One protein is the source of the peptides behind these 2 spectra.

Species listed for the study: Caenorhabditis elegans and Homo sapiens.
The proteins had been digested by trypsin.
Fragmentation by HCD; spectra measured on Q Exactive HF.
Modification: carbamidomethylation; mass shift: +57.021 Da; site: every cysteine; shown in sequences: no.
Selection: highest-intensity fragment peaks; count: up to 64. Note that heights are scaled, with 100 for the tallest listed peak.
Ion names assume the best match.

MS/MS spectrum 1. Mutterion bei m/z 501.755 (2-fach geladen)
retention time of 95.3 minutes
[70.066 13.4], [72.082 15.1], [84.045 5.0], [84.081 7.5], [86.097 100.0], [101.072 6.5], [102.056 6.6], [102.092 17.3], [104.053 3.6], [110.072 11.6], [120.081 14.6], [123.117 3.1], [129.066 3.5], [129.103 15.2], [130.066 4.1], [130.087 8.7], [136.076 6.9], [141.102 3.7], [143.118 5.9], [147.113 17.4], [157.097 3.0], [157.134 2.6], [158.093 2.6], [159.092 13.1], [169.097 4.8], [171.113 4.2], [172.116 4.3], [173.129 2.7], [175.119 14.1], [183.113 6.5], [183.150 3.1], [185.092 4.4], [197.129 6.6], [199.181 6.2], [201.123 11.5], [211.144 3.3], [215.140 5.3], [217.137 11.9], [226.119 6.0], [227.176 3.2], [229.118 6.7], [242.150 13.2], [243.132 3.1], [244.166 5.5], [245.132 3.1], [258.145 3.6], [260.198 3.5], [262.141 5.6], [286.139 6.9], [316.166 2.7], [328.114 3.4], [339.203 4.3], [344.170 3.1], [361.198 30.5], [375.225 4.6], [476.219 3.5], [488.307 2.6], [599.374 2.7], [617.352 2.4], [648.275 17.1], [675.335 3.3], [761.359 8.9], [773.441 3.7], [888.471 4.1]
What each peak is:
175.12,y1 +R
361.20,y2 +W
648.28,y5 +GDD
761.36,y6 +L
129.07,b2 +AG
242.15,b3 +L
158.09,y1-17
344.17,y2-17
101.07,a2
143.12,GL-28 internal
171.11,GL internal
199.18,LL-28 internal
227.18,LL internal
286.14,LGD internal
86.10,imm(L/I)
159.09,imm(W)
Putative peptide: AGLLGDDWR [very high, 99%]

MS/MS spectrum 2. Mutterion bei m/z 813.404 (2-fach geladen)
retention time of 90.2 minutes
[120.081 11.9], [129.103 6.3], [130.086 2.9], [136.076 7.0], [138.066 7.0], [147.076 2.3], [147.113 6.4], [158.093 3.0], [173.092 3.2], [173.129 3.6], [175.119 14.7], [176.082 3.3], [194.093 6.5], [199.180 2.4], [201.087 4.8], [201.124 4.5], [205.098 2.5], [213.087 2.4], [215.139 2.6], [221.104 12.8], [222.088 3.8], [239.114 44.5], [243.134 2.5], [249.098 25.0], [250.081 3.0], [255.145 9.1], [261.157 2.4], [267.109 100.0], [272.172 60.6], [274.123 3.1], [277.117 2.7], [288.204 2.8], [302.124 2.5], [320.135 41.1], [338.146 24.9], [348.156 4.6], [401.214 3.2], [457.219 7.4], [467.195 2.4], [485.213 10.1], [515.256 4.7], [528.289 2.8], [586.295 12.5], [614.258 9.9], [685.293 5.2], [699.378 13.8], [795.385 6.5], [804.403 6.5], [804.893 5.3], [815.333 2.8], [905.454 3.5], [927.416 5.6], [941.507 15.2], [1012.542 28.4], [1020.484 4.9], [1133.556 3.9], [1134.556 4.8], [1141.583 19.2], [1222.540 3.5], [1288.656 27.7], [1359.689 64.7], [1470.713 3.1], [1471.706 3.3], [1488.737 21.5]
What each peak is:
175.12,y1 +R
272.17,y2 +P
401.21,y3 +E
515.26,y4 +N
586.30,y5 +A
699.38,y6 +I
941.51,y8 +EI
1012.54,y9 +A
1141.58,y10 +E
1288.66,y11 +F
1359.69,y12 +A
1488.74,y13 +E
267.11,b2 +HE
338.15,b3 +A
485.21,b4 +F
614.26,b5 +E
685.29,b6 +A
927.42,b8 +EI
158.09,y1-17
255.15,y2-17
1470.71,y13-18
1471.71,y13-17
249.10,b2-18
320.14,b3-18
239.11,a2
457.22,a4
804.89,prec-17^2
173.09,EA-28 internal
201.09,EA internal
215.14,EI-28 internal
243.13,EI internal
277.12,FE internal
348.16,EAF internal
120.08,imm(F)
Putative peptide: HEAFEAEIIANEPR [very high, 99%]

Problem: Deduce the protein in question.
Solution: Spectrin beta chain (sma-1, G5EFW3, Caenorhabditis elegans).